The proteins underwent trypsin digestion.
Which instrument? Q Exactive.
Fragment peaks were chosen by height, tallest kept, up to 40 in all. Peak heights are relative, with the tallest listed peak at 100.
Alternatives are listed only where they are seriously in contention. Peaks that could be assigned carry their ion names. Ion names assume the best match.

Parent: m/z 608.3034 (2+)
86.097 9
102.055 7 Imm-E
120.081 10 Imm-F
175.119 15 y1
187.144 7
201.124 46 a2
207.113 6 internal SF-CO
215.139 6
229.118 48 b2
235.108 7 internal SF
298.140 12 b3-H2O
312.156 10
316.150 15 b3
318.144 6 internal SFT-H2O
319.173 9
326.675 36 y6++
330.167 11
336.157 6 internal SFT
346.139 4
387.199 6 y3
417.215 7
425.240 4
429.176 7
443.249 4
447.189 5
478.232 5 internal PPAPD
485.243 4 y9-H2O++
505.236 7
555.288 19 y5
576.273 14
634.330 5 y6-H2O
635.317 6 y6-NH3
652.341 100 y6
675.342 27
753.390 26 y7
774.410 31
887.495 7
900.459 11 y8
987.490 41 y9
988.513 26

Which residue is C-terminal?
Residue: arginine (R).

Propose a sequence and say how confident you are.
VESFTPPAPDR - near certain, 99%
Probably co-isolated: VETIVVAADGSR (2+, m/z 608.83): 319.173 [y3] | 330.167 [b3] | 443.249 [b4] | 505.236 [y5] | 576.273 [y6] | 675.342 [y7] | 774.410 [y8] | 887.495 [y9]